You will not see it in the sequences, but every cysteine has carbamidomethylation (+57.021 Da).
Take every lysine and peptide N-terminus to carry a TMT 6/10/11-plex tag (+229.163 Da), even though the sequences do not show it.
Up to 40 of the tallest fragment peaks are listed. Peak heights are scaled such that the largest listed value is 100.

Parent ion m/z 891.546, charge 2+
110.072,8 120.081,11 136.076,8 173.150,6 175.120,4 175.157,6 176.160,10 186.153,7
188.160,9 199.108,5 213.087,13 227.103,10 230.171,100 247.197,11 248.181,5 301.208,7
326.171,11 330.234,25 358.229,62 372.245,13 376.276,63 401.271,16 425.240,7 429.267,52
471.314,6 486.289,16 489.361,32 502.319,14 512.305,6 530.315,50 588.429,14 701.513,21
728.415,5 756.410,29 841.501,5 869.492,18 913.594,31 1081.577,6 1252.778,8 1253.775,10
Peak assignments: 376.276 y1 | 489.361 y2 | 588.429 y3 | 701.513 y4 | 913.594 y6 | 1252.778 y9 | 358.229 b1 | 429.267 b2 | 530.315 b3 | 756.410 b5 | 869.492 b6 | 1081.577 b8 | 512.305 b3-H2O | 330.234 a1 | 401.271 a2 | 502.319 a3 | 728.415 a5 | 841.501 a6 | 199.108 int TP | 213.087 int PD | 227.103 int PE | 326.171 int IPD | 425.240 int PDIV | 230.171 cleaved tag | 1253.775 y9 M+1
Interpretation: QATPEIPDIVLK
How sure: 99%
PTMs: only the fixed ones | Elemental formula: C76[13C]8H142N16[15N]2O23 | Monoisotopic mass: 1781.0704 Da | Bond coverage: 9 of 11 | From protein: Transport and Golgi organization protein 1 homolog (Mia3, Q8BI84) | Residues: 886-897 | Observed mass: 1781.077 Da

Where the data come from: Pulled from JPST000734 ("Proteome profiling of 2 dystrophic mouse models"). Species of origin: Mus musculus. Digestion: trypsin. Instrument: Q Exactive, HCD.